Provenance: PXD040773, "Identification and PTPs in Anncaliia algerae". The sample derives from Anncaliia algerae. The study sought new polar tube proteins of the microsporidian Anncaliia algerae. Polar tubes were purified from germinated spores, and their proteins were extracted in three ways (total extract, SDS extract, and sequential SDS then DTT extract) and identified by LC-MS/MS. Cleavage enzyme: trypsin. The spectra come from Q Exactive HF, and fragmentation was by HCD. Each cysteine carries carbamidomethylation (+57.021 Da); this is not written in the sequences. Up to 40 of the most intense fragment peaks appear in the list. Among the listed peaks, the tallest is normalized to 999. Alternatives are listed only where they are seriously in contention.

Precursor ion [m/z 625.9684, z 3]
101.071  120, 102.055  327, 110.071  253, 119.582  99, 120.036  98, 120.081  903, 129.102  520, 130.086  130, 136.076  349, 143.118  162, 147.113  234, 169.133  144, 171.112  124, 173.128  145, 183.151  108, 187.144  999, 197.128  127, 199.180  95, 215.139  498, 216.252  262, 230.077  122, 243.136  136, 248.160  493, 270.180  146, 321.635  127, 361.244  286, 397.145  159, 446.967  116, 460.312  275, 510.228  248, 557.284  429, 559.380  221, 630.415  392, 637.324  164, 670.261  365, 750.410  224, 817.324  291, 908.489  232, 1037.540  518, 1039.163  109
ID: DGSHICFEDNAAVVITK (confidence 99%)
Modified residues: only the fixed ones | Elemental formula: C80H126N22O28S | Intensity explained: 49% | Protein: Large ribosomal subunit protein uL14 (H312_01879, A0A059F171) | Residues: 92-108 | Taxon: Anncaliia algerae | Precursor neutral mass: 1874.883 Da | Order taken from the database: D1-H4, E8-A11
Explained peaks:
mz,ion
147.113,y1+
248.160,y2+
361.244,y3+
460.312,y4+
559.380,y5+
630.415,y6+
397.145,b4+
510.228,b5+
670.261,b6+
817.324,b7+
129.102,y1-H2O+
130.086,y1-NH3+
270.180,int AVV
102.055,imm(E)
110.071,imm(H)
120.081,imm(F)